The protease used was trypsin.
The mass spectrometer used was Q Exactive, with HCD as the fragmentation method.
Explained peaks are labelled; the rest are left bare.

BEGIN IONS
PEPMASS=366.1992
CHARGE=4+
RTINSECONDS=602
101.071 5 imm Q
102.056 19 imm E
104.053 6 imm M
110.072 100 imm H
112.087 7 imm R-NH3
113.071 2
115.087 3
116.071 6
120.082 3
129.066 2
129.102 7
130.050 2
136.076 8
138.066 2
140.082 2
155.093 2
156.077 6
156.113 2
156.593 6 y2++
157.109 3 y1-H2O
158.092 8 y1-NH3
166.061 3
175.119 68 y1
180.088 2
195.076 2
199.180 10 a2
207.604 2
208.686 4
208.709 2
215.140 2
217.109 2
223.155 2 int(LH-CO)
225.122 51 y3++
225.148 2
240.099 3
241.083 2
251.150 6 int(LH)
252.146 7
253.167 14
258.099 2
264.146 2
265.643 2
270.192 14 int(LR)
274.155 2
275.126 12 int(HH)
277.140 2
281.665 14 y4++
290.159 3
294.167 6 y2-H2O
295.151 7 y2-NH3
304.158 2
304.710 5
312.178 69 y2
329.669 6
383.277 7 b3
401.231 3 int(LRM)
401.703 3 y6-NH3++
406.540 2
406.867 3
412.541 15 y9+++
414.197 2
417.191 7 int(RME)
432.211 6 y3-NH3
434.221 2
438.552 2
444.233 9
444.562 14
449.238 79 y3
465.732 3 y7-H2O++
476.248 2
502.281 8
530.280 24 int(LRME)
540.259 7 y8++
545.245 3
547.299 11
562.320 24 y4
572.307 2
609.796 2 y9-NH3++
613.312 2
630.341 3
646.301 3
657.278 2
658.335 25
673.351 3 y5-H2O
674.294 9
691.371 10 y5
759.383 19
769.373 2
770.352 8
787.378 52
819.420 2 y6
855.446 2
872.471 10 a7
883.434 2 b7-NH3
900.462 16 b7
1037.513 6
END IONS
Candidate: LLRMEQELHHR - firm, 99%
Molecular formula: C62H104N22O17S; Precursor error: +0.4 ppm; Matched intensity: 67%; Backbone bonds with an ion: 8 of 10; Neutral mass: 1460.768 Da; Order not shown by the fragments: M4-E5